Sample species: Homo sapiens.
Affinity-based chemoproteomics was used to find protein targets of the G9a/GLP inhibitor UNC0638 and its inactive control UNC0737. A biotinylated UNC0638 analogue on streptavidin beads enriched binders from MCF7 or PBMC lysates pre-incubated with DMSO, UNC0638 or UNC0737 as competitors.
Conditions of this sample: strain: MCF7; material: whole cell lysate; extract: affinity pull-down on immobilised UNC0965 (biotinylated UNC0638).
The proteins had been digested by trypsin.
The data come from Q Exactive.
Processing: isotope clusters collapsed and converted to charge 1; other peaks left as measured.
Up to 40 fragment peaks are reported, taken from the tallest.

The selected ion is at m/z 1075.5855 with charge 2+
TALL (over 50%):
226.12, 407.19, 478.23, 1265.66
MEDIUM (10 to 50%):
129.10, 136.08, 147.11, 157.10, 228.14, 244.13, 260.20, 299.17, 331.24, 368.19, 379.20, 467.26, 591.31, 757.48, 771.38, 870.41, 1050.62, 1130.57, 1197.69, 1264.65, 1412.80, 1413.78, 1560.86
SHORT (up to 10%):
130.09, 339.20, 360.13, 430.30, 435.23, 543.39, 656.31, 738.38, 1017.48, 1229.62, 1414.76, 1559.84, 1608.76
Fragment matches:
b_4	478.23
b_3	407.19
b_2-H2O	226.12
b_5	591.31
b_2	244.13
immonium Y	136.08
y_1	147.11
y_3	331.24
y_11	1197.69
y_2	260.20
y_13	1412.80
y_1-H2O	129.10
y_7	757.48
a_3	379.20
y_5	543.39
y_1-NH3	130.09
b_6	738.38
y_4	430.30
Match: (+43.01)-SLYALFSQFGHVVDIVALK
Chance of being right: 90%
PTMs: carbamylation on the N-terminus
Molecular formula: C102H156N24O27
Calculated monoisotopic mass: 2149.1572 Da
Mass error: -0.3 ppm
Bond coverage: 12 of 18
Protein: U2 small nuclear ribonucleoprotein B'' (SNRPB2, P08579)
Observed mass: 2149.156 Da
Order not fixed by the main ion series: S1-L2, S7-Q8, F9-V12, V13-D14